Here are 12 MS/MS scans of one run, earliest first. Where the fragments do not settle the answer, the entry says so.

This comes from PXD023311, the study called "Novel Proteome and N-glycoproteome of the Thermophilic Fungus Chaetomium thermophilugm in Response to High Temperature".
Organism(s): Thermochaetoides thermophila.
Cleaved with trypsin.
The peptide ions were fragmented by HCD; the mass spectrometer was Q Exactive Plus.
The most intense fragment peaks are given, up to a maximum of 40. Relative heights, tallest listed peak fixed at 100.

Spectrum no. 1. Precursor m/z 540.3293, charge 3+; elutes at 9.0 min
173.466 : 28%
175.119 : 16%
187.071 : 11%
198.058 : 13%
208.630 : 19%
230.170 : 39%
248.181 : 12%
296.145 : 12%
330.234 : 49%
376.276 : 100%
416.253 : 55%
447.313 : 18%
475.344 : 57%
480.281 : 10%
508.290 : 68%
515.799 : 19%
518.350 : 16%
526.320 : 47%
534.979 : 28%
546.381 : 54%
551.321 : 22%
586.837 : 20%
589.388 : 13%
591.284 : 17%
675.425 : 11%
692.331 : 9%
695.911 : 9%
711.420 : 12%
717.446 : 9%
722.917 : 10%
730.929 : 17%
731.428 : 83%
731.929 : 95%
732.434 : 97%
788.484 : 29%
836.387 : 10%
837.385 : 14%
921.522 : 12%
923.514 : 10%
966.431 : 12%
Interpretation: [+229.1629]-EK[+229.1629]DAGAAAAK[+229.1629] (almost certain)
Modifications: a TMT 6/10/11-plex tag on the N-terminus, a TMT 6/10/11-plex tag on K2 and a TMT 6/10/11-plex tag on K10
Theoretical neutral mass: 1617.9659 Da
Precursor error: +0.1 ppm
Intensity explained: 30%
Precursor neutral mass: 1617.966 Da
Order not shown by the fragments: E1-D3
Interpreted peaks: y1 (376.28) | b3^2 (416.25) | intact tag (230.17) | y7 (788.48) | b7^2 (551.32) | b8^2 (586.84) | b6^2 (515.80) | y2 (447.31) | y3 (518.35) | y4 (589.39) | b5^2 (480.28) | y6 (717.45)

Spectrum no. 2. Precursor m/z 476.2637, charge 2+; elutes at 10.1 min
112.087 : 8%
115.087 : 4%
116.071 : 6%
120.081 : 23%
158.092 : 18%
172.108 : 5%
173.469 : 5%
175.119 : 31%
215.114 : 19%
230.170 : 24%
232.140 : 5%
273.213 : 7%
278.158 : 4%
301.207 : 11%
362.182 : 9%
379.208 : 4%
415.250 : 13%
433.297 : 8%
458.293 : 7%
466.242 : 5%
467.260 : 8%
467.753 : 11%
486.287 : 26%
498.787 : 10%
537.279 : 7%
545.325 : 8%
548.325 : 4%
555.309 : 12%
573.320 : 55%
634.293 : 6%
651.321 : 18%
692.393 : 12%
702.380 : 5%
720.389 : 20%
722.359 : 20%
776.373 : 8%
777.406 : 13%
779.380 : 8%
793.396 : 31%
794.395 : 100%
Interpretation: [+229.1629]-ANASFGR (almost certain)
Modifications: a TMT 6/10/11-plex tag on the N-terminus
Theoretical neutral mass: 950.5137 Da
Precursor error: -0.9 ppm
Intensity explained: 64%
Precursor neutral mass: 950.513 Da
Order not shown by the fragments: none
Interpreted peaks: b4 (573.32) | y1 (175.12) | b3 (486.29) | intact tag (230.17) | imm(F) (120.08) | b5 (720.39) | y2-17 (215.11) | y6 (651.32) | y1-17 (158.09) | b6 (777.41) | b2 (415.25) | a5 (692.39) | b4-18 (555.31) | b1 (301.21) | parent-17^2 (467.75) | y3-17 (362.18) | imm(R-17) (112.09) | parent-18^2 (467.26) | a4 (545.33) | y5 (537.28) | a3 (458.29) | a1 (273.21) | y6-17 (634.29) | b5-18 (702.38) | y2 (232.14) | y4 (466.24) | y3 (379.21)

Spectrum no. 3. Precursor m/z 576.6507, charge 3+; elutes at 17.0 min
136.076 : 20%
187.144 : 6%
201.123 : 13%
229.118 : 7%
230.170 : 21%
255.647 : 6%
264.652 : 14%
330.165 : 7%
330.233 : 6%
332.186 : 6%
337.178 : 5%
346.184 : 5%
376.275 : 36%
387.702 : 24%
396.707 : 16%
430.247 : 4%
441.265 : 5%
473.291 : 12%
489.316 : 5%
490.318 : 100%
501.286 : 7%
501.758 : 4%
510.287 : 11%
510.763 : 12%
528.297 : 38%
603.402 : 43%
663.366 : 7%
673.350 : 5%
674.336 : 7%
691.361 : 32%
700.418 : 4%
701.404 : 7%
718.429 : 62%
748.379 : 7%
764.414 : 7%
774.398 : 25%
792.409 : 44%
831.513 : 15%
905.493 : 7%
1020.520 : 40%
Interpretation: [+229.1629]-NC[+57.0215]C[+57.0215]NVPPPLAK[+229.1629] (about even); alternatively [+229.1629]-QAYTAQAYLSARR (less likely)
Precursor neutral mass: 1726.930 Da
Interpreted peaks, taking the likeliest candidate: y1 (376.28) | intact tag (230.17)

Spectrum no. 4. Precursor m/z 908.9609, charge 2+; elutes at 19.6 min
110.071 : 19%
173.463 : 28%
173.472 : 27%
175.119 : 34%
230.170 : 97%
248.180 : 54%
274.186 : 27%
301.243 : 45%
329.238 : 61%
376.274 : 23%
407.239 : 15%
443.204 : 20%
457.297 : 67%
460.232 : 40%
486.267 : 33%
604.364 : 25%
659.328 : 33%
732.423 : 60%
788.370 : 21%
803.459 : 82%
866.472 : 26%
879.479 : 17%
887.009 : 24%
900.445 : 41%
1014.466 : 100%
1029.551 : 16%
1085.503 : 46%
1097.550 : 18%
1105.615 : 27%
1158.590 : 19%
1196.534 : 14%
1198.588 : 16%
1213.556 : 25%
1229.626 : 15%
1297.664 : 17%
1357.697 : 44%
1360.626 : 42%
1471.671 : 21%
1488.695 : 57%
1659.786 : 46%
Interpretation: [+229.1629]-VQFQAPEEAQPMGR (almost certain)
Modifications: a TMT 6/10/11-plex tag on the N-terminus
Theoretical neutral mass: 1815.9141 Da
Precursor error: -3.7 ppm
Intensity explained: 71%
Precursor neutral mass: 1815.907 Da
Order not shown by the fragments: P6-E7, P11-G13
Interpreted peaks: y9 (1014.47) | intact tag (230.17) | b5 (803.46) | b2 (457.30) | b1 (329.24) | b4 (732.42) | y13 (1488.70) | y10 (1085.50) | a1 (301.24) | b10 (1357.70) | y12 (1360.63) | parent-17^2 (900.45) | y4 (460.23) | y1 (175.12) | y6 (659.33) | b3 (604.36) | y11 (1213.56) | y7 (788.37) | y13-17 (1471.67) | y4-17 (443.20) | b8 (1158.59) | b7 (1029.55) | b9 (1229.63) | y11-17 (1196.53)

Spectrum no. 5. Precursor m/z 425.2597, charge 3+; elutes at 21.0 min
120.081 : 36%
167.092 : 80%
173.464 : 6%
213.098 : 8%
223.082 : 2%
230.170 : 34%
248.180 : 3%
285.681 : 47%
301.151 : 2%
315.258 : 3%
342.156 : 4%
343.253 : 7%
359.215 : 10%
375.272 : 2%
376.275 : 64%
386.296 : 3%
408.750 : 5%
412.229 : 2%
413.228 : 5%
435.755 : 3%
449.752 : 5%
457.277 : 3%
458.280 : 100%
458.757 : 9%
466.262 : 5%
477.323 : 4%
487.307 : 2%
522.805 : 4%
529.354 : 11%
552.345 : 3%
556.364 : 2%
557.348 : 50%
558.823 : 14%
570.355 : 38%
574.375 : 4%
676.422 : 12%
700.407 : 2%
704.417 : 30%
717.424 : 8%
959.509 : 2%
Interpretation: [+229.1629]-LDLEPTK[+229.1629] (highly likely)
Modifications: a TMT 6/10/11-plex tag on the N-terminus and a TMT 6/10/11-plex tag on K7
Theoretical neutral mass: 1272.7695 Da
Precursor error: -9.6 ppm
Intensity explained: 43%
Precursor neutral mass: 1272.757 Da
Order not shown by the fragments: L3-E4
Interpreted peaks: b2 (458.28) | y1 (376.28) | y3-17 (557.35) | intact tag (230.17) | b1 (343.25) | y5^2 (408.75) | y2 (477.32) | y3 (574.38) | a1 (315.26) | y3-18 (556.36) | b4 (700.41)

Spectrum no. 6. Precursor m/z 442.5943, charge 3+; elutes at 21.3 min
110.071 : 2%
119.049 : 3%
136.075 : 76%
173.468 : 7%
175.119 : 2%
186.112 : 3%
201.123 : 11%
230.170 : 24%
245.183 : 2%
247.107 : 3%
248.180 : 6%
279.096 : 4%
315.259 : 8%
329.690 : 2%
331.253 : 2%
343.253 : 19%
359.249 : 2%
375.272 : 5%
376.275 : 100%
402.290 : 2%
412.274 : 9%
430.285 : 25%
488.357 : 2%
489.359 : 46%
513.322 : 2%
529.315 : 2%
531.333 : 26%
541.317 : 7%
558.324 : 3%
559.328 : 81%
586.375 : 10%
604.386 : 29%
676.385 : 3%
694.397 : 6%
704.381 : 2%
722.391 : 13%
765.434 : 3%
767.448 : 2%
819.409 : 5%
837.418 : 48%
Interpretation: [+229.1629]-ISEYDLK[+229.1629] (almost certain)
Modifications: a TMT 6/10/11-plex tag on the N-terminus and a TMT 6/10/11-plex tag on K7
Theoretical neutral mass: 1324.7644 Da
Precursor error: -2.5 ppm
Intensity explained: 90%
Precursor neutral mass: 1324.761 Da
Order not shown by the fragments: none
Interpreted peaks: y1 (376.28) | b3 (559.33) | imm(Y) (136.08) | b5 (837.42) | y2 (489.36) | y3 (604.39) | a3 (531.33) | b2 (430.29) | intact tag (230.17) | b1 (343.25) | b4 (722.39) | y3-18 (586.38) | b2-18 (412.27) | a1 (315.26) | b3-18 (541.32) | a4 (694.40) | b5-18 (819.41) | internal YD (279.10) | a2 (402.29) | y4 (767.45) | y1-17 (359.25) | b4-18 (704.38) | y2^2 (245.18)

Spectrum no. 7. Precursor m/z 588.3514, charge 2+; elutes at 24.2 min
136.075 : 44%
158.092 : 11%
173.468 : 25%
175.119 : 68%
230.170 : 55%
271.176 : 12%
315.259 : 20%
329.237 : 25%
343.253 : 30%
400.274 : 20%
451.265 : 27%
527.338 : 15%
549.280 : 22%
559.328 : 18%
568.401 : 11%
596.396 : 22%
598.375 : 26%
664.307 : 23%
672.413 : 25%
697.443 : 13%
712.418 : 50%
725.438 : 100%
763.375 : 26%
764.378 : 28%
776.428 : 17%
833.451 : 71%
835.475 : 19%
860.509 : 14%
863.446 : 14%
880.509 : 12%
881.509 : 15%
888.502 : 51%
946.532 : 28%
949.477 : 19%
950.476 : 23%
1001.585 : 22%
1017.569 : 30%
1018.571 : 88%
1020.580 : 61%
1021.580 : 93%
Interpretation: [+229.1629]-LGPVEYLR (almost certain)
Modifications: a TMT 6/10/11-plex tag on the N-terminus
Theoretical neutral mass: 1174.6913 Da
Precursor error: -2.6 ppm
Intensity explained: 47%
Precursor neutral mass: 1174.688 Da
Order not shown by the fragments: P3-V4
Interpreted peaks: b5 (725.44) | y7 (833.45) | y1 (175.12) | intact tag (230.17) | b6 (888.50) | imm(Y) (136.08) | b1 (343.25) | y3 (451.27) | b4 (596.40) | b7 (1001.59) | b2 (400.27) | a1 (315.26) | y6 (776.43) | a6 (860.51) | a5 (697.44) | y2-17 (271.18) | a4 (568.40) | y1-17 (158.09)
Probably mixed in: [+229.1629]-VPTANVSVVDLTC[+57.0215]R (3+), giving b3 (527.34) | y4 (549.28) | b4 (598.38) | y5 (664.31) | b5 (712.42) | y6 (763.38) | y8 (949.48)

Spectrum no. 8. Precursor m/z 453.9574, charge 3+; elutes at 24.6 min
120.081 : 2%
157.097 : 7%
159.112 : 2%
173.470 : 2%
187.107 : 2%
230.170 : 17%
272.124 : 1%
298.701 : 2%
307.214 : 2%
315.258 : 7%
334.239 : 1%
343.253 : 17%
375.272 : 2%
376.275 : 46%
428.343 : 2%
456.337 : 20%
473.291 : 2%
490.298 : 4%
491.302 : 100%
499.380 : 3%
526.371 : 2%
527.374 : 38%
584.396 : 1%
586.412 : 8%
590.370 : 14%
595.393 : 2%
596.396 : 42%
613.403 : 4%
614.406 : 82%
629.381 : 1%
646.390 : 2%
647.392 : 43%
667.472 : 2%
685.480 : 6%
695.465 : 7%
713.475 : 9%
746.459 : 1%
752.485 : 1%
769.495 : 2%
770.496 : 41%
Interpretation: [+229.1629]-ILASVGVDK[+229.1629] (almost certain)
Modifications: a TMT 6/10/11-plex tag on the N-terminus and a TMT 6/10/11-plex tag on K9
Theoretical neutral mass: 1358.8539 Da
Precursor error: -2.6 ppm
Intensity explained: 95%
Precursor neutral mass: 1358.850 Da
Order not shown by the fragments: none
Interpreted peaks: y2 (491.30) | b4 (614.41) | y1 (376.28) | y4 (647.39) | b4-18 (596.40) | b6 (770.50) | b3 (527.37) | b2 (456.34) | b1 (343.25) | intact tag (230.17) | y3 (590.37) | b5 (713.48) | a4 (586.41) | b5-18 (695.47) | internal VG (157.10) | a1 (315.26) | a5 (685.48) | a3 (499.38) | y2-18 (473.29) | internal SV-28 (159.11) | internal SV (187.11) | a2 (428.34) | b6-18 (752.49) | y5 (746.46) | y4-18 (629.38) | internal GVD (272.12)

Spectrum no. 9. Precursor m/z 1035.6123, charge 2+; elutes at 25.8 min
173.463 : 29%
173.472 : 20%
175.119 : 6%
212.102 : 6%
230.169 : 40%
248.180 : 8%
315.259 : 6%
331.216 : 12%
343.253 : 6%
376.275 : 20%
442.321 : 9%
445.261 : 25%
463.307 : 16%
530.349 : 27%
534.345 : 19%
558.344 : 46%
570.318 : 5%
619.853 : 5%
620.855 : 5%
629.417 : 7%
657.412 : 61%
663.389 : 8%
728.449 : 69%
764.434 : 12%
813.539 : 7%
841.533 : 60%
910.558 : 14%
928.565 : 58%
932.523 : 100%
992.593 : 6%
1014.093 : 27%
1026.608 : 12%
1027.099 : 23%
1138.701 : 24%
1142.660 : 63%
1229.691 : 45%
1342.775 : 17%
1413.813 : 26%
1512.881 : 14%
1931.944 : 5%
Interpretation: [+229.1629]-TNIVALSPIPATEASK[+229.1629] (almost certain)
Modifications: a TMT 6/10/11-plex tag on the N-terminus and a TMT 6/10/11-plex tag on K16
Theoretical neutral mass: 2069.2138 Da
Precursor error: -1.8 ppm
Intensity explained: 85%
Precursor neutral mass: 2069.210 Da
Order not shown by the fragments: P8-I9, P10-A11
Interpreted peaks: y7 (932.52) | b5 (728.45) | y9 (1142.66) | b4 (657.41) | b6 (841.53) | b7 (928.57) | b3 (558.34) | y10 (1229.69) | intact tag (230.17) | a3 (530.35) | y12 (1413.81) | b2 (445.26) | b9 (1138.70) | parent-17^2 (1027.10) | y1 (376.28) | y3 (534.35) | y11 (1342.78) | y2 (463.31) | y13 (1512.88) | b7-18 (910.56) | y5 (764.43) | parent-18^2 (1026.61) | b1 (331.22) | y4 (663.39) | a6 (813.54) | a4 (629.42)

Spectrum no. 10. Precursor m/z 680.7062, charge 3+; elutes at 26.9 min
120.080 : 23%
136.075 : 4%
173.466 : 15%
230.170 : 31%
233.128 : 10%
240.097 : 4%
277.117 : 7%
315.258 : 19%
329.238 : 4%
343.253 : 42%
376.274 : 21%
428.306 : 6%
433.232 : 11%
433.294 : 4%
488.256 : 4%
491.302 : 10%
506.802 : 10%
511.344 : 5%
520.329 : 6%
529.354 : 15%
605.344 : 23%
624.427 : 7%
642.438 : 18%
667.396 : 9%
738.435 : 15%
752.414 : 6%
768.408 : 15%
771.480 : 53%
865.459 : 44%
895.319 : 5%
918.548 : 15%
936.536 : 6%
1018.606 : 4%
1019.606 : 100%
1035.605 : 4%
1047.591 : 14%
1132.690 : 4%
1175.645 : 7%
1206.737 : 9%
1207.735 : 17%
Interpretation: [+229.1629]-VVTIEFEQPYNDK[+229.1629] (almost certain)
Modifications: a TMT 6/10/11-plex tag on the N-terminus and a TMT 6/10/11-plex tag on K13
Theoretical neutral mass: 2039.0981 Da
Precursor error: -0.7 ppm
Intensity explained: 54%
Precursor neutral mass: 2039.097 Da
Order not shown by the fragments: none
Interpreted peaks: b5 (771.48) | y5 (865.46) | intact tag (230.17) | imm(F) (120.08) | y3 (605.34) | y1 (376.27) | b4 (642.44) | b6 (918.55) | b3 (529.35) | y4 (768.41) | b7 (1047.59) | y5^2 (433.23) | y2 (491.30) | b8 (1175.65) | internal EF (277.12) | b4-18 (624.43) | b2 (428.31) | b3-18 (511.34) | imm(Y) (136.08) | y6-18^2 (488.26) | b1 (329.24)
Probably mixed in: [+229.1629]-IPAIAFSGK[+229.1629] (2+), giving y2 (433.29) | y3 (520.33) | y4 (667.40) | y5 (738.44) | y8 (1019.61)

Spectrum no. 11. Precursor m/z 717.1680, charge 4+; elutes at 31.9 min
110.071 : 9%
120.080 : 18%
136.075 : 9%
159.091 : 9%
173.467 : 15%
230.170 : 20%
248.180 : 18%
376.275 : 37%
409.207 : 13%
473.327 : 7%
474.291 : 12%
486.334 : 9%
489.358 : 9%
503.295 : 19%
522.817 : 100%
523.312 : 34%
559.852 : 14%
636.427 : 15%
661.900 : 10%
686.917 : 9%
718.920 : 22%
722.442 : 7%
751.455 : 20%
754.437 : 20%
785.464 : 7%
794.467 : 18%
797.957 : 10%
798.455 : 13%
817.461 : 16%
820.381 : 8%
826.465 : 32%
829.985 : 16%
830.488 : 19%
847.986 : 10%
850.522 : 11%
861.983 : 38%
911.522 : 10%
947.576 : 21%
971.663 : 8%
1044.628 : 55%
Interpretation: [+229.1629]-K[+229.1629]GTLIM[+15.9949]FGNASGAVPPVDLFK[+229.1629] (almost certain)
Modifications: a TMT 6/10/11-plex tag on the N-terminus, a TMT 6/10/11-plex tag on K1, oxidation on M6 and a TMT 6/10/11-plex tag on K21
Theoretical neutral mass: 2864.6443 Da
Precursor error: -0.5 ppm
Intensity explained: 70%
Precursor neutral mass: 2864.643 Da
Order not shown by the fragments: K1-I5, F7-G8, L19-F20
Interpreted peaks: y7^2 (522.82) | y7 (1044.63) | b13^2 (861.98) | y1 (376.28) | b12^2 (826.47) | b9^2 (718.92) | y6 (947.58) | y4 (751.46) | b10^2 (754.44) | intact tag (230.17) | imm(F) (120.08) | b12-18^2 (817.46) | y3 (636.43) | b6^2 (559.85) | internal PPVD (409.21) | b11^2+i (798.46) | y6^2 (474.29) | y5 (850.52) | b11^2 (797.96) | b14^2 (911.52) | b8^2 (661.90) | b5^2 (486.33) | b5 (971.66)

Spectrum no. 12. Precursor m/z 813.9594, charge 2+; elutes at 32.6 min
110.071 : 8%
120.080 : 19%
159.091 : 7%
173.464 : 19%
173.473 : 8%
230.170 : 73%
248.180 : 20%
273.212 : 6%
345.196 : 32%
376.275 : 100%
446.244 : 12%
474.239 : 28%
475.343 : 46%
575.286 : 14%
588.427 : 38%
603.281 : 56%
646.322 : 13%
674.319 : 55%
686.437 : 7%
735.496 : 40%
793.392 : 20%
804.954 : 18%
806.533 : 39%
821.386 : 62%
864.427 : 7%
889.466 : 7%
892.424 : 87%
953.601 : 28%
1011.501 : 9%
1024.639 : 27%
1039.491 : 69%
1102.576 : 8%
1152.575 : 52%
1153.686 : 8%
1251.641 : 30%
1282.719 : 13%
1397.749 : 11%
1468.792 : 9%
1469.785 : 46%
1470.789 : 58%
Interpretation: [+229.1629]-DEEAFAFLVK[+229.1629] (almost certain)
Modifications: a TMT 6/10/11-plex tag on the N-terminus and a TMT 6/10/11-plex tag on K10
Theoretical neutral mass: 1625.9071 Da
Precursor error: -1.7 ppm
Intensity explained: 82%
Precursor neutral mass: 1625.904 Da
Order not shown by the fragments: none
Interpreted peaks: y1 (376.28) | b6 (892.42) | intact tag (230.17) | b7 (1039.49) | b5 (821.39) | b3 (603.28) | b4 (674.32) | b8 (1152.58) | y2 (475.34) | y4 (735.50) | y5 (806.53) | y3 (588.43) | b1 (345.20) | b9 (1251.64) | b2 (474.24) | y6 (953.60) | y7 (1024.64) | a5 (793.39) | imm(F) (120.08) | parent-18^2 (804.95) | a3 (575.29) | a4 (646.32) | y9 (1282.72) | a2 (446.24) | a7 (1011.50) | y8 (1153.69) | a6 (864.43)